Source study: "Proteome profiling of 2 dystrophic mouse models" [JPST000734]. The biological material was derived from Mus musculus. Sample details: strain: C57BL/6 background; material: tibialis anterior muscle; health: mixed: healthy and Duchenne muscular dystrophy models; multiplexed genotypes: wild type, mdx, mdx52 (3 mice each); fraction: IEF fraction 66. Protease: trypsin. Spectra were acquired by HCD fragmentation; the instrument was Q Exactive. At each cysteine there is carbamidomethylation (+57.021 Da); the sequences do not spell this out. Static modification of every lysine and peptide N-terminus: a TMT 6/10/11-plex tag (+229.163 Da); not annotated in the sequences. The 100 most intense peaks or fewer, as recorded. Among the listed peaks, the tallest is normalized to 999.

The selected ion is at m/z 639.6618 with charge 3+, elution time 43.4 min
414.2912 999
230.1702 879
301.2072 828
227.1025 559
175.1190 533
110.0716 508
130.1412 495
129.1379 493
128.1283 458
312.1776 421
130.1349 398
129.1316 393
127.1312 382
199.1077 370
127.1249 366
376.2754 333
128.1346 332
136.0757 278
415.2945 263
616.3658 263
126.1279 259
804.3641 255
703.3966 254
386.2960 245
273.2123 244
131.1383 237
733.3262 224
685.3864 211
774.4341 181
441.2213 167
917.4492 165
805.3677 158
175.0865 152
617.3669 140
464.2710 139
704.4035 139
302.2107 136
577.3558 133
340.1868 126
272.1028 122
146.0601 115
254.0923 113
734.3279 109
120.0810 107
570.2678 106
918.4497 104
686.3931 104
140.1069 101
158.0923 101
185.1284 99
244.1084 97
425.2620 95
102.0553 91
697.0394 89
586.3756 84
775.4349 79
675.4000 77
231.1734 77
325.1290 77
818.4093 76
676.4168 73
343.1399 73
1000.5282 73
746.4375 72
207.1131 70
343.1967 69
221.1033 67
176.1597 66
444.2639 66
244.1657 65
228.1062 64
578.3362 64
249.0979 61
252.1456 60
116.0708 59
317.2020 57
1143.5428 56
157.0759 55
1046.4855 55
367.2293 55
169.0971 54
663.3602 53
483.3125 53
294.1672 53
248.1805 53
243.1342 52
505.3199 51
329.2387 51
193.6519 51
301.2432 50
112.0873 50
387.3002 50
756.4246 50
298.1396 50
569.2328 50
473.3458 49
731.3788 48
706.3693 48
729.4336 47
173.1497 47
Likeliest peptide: AIW[+15.9949]SAPELAYEEHR
Match probability: 90%
PTMs: oxidation on W3
Elemental formula: C84[13C]4H130N21[15N]O26
Calculated monoisotopic mass: 1915.9631 Da
Bonds covered: 13 of 13
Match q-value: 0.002
Protein match: Xaa-Arg dipeptidase (Pm20d2, A3KG59)
Measured neutral mass: 1915.964 Da
Residues whose order the peaks leave open: none
Assignments:
Imm-E 102.0553
Imm-H 110.0716
Imm-R-17 112.0873
reporter ion 126.1279
reporter ion 127.1249
reporter ion 127.1312
reporter ion 128.1283
reporter ion 128.1346
reporter ion 129.1316
reporter ion 129.1379
reporter ion 130.1349
reporter ion 130.1412
reporter ion 131.1383
Imm-Y 136.0757
y1-17 158.0923
AP internal 169.0971
y1 175.1190
LA internal 185.1284
PE-28 internal 199.1077
PE internal 227.1025
PE internal isotope 228.1062
whole tag 230.1702
whole tag isotope 231.1734
EL internal 243.1342
a1 273.2123
y2-18 294.1672
APE internal 298.1396
b1 301.2072
b1 isotope 302.2107
y2 312.1776
PEL internal 340.1868
a2 386.2960
a2 isotope 387.3002
b2 414.2912
b2 isotope 415.2945
y3 441.2213
y4 570.2678
b3 616.3658
b3 isotope 617.3669
a4 675.4000
b4-18 685.3864
b4-18 isotope 686.3931
b4 703.3966
b4 isotope 704.4035
y5 733.3262
y5 isotope 734.3279
a5 746.4375
b5-18 756.4246
b5 774.4341
b5 isotope 775.4349
y6 804.3641
y6 isotope 805.3677
y7 917.4492
y7 isotope 918.4497
b7 1000.5282
y8 1046.4855
y9 1143.5428